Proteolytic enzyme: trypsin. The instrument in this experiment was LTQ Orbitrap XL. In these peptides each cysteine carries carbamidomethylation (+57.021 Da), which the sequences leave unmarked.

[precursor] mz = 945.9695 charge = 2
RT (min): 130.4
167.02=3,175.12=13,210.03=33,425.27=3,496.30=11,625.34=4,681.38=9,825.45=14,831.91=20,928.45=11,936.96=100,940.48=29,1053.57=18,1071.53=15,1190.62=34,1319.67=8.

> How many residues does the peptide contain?
The peptide is 17 residues long.

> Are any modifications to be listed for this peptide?
No.

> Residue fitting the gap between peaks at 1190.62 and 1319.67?
The interval measures 129.05 and matches glutamate (E), residue mass 129.04.

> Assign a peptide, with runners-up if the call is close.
{"EVGSAQEHLDSIEAHLR": "confident, 99%"}

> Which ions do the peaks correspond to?
175.12: y_1; 425.27: y_3; 496.30: y_4; 625.34: y_5; 825.45: y_7; 940.48: y_8; 1053.57: y_9; 1190.62: y_10; 1319.67: y_11; 831.91: y_15^2; 936.96: parent-H2O^2

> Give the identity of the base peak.
m/z 936.96 is labelled parent-H2O^2, which refers to the whole peptide after loss of water.

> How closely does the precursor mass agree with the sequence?
That is an error of +0.7 ppm, since the calculated m/z is 945.9689.

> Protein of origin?
Glucose-6-phosphate 1-dehydrogenase (zwfA, Q88P31), residues 50 to 66.